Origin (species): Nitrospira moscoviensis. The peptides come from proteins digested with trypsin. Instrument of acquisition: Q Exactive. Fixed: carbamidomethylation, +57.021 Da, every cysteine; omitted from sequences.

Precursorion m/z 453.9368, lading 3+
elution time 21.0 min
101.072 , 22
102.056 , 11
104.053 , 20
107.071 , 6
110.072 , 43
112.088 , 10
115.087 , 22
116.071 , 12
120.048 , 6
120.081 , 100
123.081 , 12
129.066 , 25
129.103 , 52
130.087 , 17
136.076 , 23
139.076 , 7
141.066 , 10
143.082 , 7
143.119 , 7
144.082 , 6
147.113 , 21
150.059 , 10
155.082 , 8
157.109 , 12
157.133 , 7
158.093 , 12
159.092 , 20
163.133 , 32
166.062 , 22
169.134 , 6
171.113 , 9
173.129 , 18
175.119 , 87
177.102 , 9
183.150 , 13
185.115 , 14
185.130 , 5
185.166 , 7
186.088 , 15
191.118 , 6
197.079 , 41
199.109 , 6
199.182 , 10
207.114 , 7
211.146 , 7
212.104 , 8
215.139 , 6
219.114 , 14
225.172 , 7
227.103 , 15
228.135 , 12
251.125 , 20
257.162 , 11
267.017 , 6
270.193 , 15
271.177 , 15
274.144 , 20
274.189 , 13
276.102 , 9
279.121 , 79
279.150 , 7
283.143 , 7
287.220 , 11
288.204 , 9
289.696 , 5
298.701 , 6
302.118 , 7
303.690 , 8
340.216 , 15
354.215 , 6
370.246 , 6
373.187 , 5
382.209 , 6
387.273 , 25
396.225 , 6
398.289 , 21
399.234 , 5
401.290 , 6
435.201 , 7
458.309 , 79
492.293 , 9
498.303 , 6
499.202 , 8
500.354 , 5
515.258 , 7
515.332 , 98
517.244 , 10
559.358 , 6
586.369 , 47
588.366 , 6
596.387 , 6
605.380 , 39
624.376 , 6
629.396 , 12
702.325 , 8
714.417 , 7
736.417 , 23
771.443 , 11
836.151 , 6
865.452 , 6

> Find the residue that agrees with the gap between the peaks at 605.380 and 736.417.
gap=131.037; residue=methionine (M); residue mass=131.040

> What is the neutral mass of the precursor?
1358.789 Da [(m/z − 1.00728) × 3].

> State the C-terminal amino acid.
R, arginine.

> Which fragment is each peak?
120.081,F immonium
175.119,y1
458.309,y4
605.380,y5
387.273,y3
736.417,y6
398.289,b3
104.053,M immonium
270.193,b2
274.189,y2
157.109,y1-H2O
158.093,y1-NH3
102.056,E immonium
257.162,y2-NH3
112.088,R-NH3 immonium
303.690,b5-H2O++
865.452,y7
624.376,b5
596.387,a5
370.246,y3-NH3

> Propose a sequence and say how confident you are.
* RLKPEMFALVR	confident
Probable co-eluting peptide: GAM(+15.99)IGAAGGAAGGLLR/3 at m/z 453.58, with b2 129.066, b3 276.102, y2 288.204, y3 401.290, y5 515.332, b6 517.244, y6 586.369, b9 702.325, y9 771.443